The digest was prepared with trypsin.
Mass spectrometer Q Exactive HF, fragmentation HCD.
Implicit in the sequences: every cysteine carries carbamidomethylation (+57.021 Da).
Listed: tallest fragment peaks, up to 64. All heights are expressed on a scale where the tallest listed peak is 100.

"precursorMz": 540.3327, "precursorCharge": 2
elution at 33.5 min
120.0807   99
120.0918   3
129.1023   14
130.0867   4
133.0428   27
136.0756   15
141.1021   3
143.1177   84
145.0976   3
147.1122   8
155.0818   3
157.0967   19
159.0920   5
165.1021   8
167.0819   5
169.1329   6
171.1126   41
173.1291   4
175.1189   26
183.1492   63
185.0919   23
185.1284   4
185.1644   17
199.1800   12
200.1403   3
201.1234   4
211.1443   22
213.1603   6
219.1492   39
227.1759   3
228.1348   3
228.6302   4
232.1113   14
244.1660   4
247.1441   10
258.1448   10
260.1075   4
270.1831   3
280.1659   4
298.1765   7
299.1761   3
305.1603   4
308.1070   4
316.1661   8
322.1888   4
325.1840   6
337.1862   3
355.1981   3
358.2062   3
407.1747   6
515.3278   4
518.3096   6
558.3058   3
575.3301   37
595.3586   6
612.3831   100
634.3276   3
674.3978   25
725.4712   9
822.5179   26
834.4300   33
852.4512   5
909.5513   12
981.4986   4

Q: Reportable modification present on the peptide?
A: Modifications to report: none.

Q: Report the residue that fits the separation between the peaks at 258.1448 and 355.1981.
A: Gap 97.0533: proline (P), residue mass 97.0528.

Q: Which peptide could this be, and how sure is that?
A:
#1 VASPLPAVLGR	very high, 99%

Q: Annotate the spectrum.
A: 143.1177 a2, 171.1126 b2, 175.1189 y1, 258.1448 b3, 270.1831 internal VLG, 280.1659 internal SPL-18, 298.1765 internal SPL, 337.1862 b4-18, 355.1981 b4, 515.3278 y5, 595.3586 y6-17, 612.3831 y6, 725.4712 y7, 822.5179 y8, 909.5513 y9
Probably mixed in: VFCVGPVFR (2+, m/z 540.79): 247.1441 b2, 322.1888 y2, 407.1747 b3, 518.3096 y4, 575.3301 y5, 674.3978 y6, 834.4300 y7, 981.4986 y8